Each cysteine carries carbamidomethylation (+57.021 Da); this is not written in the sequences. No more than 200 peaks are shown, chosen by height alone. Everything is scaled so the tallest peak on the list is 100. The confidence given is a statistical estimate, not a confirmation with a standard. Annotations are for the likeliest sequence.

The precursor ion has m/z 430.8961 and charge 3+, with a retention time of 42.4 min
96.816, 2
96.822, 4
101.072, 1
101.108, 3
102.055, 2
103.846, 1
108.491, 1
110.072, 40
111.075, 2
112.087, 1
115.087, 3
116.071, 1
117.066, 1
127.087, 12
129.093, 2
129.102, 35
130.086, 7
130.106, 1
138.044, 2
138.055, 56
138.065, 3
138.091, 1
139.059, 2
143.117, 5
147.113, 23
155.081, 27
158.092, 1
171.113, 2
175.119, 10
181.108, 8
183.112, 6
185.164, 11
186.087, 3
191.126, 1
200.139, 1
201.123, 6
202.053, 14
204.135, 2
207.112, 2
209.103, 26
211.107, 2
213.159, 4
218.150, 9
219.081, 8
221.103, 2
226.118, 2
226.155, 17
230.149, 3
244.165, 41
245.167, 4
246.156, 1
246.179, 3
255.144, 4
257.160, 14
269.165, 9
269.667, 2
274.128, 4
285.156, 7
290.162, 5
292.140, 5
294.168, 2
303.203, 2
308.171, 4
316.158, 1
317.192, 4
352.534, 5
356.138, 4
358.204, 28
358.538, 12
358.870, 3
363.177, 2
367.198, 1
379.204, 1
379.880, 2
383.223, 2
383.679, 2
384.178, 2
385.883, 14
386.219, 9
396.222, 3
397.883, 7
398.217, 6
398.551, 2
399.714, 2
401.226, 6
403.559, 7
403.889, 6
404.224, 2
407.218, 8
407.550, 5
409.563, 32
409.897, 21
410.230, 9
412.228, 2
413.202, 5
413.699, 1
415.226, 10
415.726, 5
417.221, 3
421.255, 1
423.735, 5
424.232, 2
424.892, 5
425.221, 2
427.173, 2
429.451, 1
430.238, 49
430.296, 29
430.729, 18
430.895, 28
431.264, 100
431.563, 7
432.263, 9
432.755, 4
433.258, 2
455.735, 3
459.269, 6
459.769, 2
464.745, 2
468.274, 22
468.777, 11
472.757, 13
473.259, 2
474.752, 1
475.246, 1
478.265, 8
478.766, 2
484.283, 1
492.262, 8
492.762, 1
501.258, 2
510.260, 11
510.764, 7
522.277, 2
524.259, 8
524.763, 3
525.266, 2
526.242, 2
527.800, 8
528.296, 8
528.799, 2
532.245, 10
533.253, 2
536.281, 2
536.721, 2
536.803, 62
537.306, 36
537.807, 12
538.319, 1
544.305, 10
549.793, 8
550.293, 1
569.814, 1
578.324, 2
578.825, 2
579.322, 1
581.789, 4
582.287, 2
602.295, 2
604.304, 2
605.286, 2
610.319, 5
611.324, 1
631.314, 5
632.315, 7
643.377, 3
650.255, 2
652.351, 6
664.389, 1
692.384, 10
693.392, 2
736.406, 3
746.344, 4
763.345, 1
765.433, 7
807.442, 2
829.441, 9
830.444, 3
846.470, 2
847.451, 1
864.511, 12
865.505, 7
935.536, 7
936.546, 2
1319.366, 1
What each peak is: 147.113 y1 +K, 244.165 y2 +P, 269.165 y4^2 +RH, 652.351 y5 +D, 765.433 y6 +I, 383.223 y6^2, 864.511 y7 +V, 432.755 y7^2, 935.536 y8 +A, 468.274 y8^2, 536.803 y9^2 +H, 358.204 y9^3, 610.319 y10^2 +M[+15.9949], 407.218 y10^3, 219.081 b2 +AM[+15.9949], 356.138 b3 +H, 427.173 b4 +A, 526.242 b5 +V, 455.735 b8^2 +IDR, 524.259 b9^2 +H, 129.102 y1-18, 130.086 y1-17, 226.155 y2-18, 459.269 y8-18^2, 527.800 y9-18^2, 578.324 y10-64^2, 155.081 b2-64, 292.140 b3-64, 363.177 b4-64, 409.563 p-64^3, 424.892 p-18^3, 425.221 p-17^3, 430.895 p^3, 308.171 int HAV, 421.255 int HAVI, 522.277 int IDRH, 101.108 imm. K, 110.072 imm. H, 112.087 imm. R-17, 111.075 imm. H iso1, 130.106 y1-18 iso1, 245.167 y2 iso1, 269.667 y4^2 iso1, 358.538 y9^3 iso1, 358.870 y9^3 iso2, 407.550 y10^3 iso1, 409.897 p-64^3 iso1, 410.230 p-64^3 iso2, 433.258 y7^2 iso1, 459.769 y8-18^2 iso1, 468.777 y8^2 iso1, 524.763 b9^2 iso1, 525.266 b9^2 iso2, 537.306 y9^2 iso1, 537.807 y9^2 iso2, 578.825 y10-64^2 iso1, 579.322 y10-64^2 iso2, 936.546 y8 iso1
Proposed sequence: AM[+15.9949]HAVIDRHPK, confident
Calculated mass: 1289.6663 Da
Backbone bonds with an ion: 10 of 10
Observed mass: 1289.666 Da
Stretches of unproven order: none

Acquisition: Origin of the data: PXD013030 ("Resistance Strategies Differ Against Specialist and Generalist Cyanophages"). The digest was prepared with trypsin. Fragmentation was carried out by HCD, with Q Exactive as the instrument.